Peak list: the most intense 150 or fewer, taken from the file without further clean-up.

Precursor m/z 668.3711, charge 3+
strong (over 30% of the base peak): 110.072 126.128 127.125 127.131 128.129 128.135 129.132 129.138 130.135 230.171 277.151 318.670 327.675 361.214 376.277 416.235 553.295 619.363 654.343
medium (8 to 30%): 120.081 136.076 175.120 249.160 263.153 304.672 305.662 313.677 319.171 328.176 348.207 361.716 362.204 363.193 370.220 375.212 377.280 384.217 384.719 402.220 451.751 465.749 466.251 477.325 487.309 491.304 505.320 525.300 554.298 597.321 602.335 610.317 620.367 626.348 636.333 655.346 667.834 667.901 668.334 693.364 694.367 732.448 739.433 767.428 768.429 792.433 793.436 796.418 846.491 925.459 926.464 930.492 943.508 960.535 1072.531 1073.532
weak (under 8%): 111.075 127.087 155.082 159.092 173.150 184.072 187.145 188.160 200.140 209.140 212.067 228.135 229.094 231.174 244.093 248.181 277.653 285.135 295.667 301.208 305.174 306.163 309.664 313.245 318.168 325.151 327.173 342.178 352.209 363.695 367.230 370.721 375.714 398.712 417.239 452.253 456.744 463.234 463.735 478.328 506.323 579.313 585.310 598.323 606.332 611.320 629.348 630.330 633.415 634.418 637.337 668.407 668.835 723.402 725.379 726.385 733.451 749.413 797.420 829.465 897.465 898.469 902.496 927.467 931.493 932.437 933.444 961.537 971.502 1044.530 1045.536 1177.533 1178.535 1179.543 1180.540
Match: (+229.16)-AN(+0.98)HTIYINNLNEK(+229.16)
Conf.: 99%
Chemical formula: C83[13C]8H145N21[15N]2O27 | Matched intensity: 68% | Backbone bonds with an ion: 12 of 12 | Taxon: Mus musculus | Neutral mass: 2002.091 Da
Matched peaks:
110.072 → imm H
111.075 → imm H isotope
126.128 → reporter ion
127.125 → reporter ion
127.131 → reporter ion
128.129 → reporter ion
128.135 → reporter ion
129.132 → reporter ion
129.138 → reporter ion
130.135 → reporter ion
136.076 → imm Y
200.140 → int IN-CO
228.135 → int IN
229.094 → int NN
230.171 → intact tag
231.174 → intact tag isotope
244.093 → int NE
277.151 → b3++
277.653 → b3++ isotope
301.208 → b1
318.670 → b4-H2O++
319.171 → b4-H2O++ isotope
327.675 → b4++
328.176 → b4++ isotope
342.178 → int INN
375.212 → b5-H2O++
375.714 → b5-H2O++ isotope
376.277 → y1
377.280 → y1 isotope
384.217 → b5++
384.719 → b5++ isotope
416.235 → b2
417.239 → b2 isotope
456.744 → b6-H2O++
465.749 → b6++
466.251 → b6++ isotope
487.309 → y2-H2O
505.320 → y2
506.323 → y2 isotope
525.300 → a3
553.295 → b3
554.298 → b3 isotope
579.313 → b8++
602.335 → y3-NH3
619.363 → y3
620.367 → y3 isotope
626.348 → a4
636.333 → b9++
654.343 → b4
655.346 → b4 isotope
732.448 → y4
733.451 → y4 isotope
739.433 → a5
749.413 → b5-H2O
767.428 → b5
768.429 → b5 isotope
829.465 → y5-NH3
846.491 → y5
902.496 → a6
930.492 → b6
931.493 → b6 isotope
943.508 → y6-NH3
960.535 → y6
961.537 → y6 isotope

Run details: The sample material stems from Mus musculus. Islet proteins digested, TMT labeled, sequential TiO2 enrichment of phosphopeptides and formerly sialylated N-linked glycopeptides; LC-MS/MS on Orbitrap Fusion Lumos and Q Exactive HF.